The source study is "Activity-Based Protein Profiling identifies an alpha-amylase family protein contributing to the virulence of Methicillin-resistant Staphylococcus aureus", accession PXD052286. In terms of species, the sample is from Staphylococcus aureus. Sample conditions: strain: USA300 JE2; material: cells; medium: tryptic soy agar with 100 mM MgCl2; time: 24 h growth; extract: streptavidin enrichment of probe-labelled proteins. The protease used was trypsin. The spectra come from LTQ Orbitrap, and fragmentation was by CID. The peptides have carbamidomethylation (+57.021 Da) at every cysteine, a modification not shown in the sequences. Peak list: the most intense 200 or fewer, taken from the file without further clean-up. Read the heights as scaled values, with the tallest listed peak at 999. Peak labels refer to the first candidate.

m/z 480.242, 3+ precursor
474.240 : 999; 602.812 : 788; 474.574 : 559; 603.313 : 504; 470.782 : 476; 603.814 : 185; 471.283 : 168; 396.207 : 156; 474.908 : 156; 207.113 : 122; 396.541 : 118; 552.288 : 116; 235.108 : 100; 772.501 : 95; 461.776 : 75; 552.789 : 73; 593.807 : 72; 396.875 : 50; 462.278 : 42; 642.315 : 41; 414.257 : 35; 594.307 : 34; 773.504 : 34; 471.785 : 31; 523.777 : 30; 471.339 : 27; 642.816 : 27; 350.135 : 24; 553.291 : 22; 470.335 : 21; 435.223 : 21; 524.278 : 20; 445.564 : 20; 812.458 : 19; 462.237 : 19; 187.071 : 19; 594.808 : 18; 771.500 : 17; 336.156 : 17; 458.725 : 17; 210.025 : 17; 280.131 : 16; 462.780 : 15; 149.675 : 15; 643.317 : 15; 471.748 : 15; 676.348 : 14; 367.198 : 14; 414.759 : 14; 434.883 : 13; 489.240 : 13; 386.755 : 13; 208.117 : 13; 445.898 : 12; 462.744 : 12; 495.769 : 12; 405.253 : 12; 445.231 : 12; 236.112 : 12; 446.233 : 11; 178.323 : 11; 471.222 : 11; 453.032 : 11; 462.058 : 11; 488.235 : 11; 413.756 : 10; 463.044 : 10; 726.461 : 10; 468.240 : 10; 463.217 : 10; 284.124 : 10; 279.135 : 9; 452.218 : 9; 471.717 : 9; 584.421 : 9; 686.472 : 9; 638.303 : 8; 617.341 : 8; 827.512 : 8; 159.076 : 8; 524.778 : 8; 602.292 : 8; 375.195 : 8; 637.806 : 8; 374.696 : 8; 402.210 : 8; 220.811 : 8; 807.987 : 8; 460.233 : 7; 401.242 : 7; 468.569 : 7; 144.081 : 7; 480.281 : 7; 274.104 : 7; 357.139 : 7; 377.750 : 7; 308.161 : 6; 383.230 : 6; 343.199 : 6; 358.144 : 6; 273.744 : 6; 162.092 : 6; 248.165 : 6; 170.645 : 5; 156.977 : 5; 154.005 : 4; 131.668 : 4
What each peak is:
367.198  y3 +GYK
617.341  y5 +HL
374.696  y6++ +M
523.777  y10++
552.288  y11++ +G
602.812  y12++ +T
402.210  y12+++
676.348  y13++ +F
235.108  b2 +SF
336.156  b3 +T
593.807  y12-H2O++
602.292  b7-H2O
471.222  b10-H2O++
637.806  b13-H2O++
207.113  a2
308.161  a3
474.240  precursor-H2O+++
159.076  internal TG
208.117  a2 isotope
236.112  b2 isotope
474.574  precursor-H2O+++ isotope
474.908  precursor-H2O+++ 2nd isotope
524.278  y10++ isotope
524.778  y10++ 2nd isotope
552.789  y11++ isotope
553.291  y11++ 2nd isotope
594.307  y12-H2O++ isotope
594.808  y12-H2O++ 2nd isotope
603.313  y12++ isotope
603.814  y12++ 2nd isotope
638.303  b13-H2O++ isotope
Assignment: SFTGGVAAMHLGYK
Confidence: fairly confident, 90%
Modifications: none | Chemical formula: C65H99N17O18S | Share of listed intensity explained: 66% | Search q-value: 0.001 | Protein: Demethylmenaquinone methyltransferase (menG, P67061) | Species: Staphylococcus aureus | Measured neutral mass: 1437.704 Da